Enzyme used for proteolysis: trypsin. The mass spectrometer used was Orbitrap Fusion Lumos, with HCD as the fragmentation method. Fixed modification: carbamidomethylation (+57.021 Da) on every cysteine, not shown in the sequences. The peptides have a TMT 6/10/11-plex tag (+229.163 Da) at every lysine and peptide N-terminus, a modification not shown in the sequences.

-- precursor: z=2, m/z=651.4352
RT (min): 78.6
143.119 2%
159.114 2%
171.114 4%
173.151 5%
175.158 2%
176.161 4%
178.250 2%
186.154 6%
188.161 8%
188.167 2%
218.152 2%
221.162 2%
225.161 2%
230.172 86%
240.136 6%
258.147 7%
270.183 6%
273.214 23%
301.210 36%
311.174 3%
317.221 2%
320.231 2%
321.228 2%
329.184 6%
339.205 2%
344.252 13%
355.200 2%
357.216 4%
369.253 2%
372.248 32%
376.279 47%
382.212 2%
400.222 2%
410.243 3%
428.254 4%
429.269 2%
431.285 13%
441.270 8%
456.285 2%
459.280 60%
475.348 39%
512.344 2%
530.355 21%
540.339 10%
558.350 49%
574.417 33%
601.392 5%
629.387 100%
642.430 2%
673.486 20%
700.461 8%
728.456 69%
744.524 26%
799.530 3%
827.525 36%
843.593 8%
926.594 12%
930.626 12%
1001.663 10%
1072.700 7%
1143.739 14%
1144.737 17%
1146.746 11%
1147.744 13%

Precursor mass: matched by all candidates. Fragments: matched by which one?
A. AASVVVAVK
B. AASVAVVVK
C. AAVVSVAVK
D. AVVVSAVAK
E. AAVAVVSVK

Best fit: B

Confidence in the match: 99%
Assignments: b5 (629.387), tag ion (230.172), b6 (728.456), b3 (459.280), b4 (558.350), y1 (376.279), y2 (475.348), b7 (827.525), b1 (301.210), y3 (574.417), b2 (372.248), y5 (744.524), a1 (273.214), a4 (530.355), y4 (673.486), a3 (431.285), a2 (344.252), b8 (926.594), y7 (930.626), y8 (1001.663), b4-H2O (540.339), a6 (700.461), y6 (843.593), b3-H2O (441.270), internal ASV (258.147), internal ASVA (329.184), internal VAV (270.183), internal ASV-H2O (240.136), a5 (601.392), internal SVAV (357.216), internal VA (171.114), a7 (799.530), internal VAVV (369.253), internal VA-CO (143.119), prec-H2O^2 (642.430)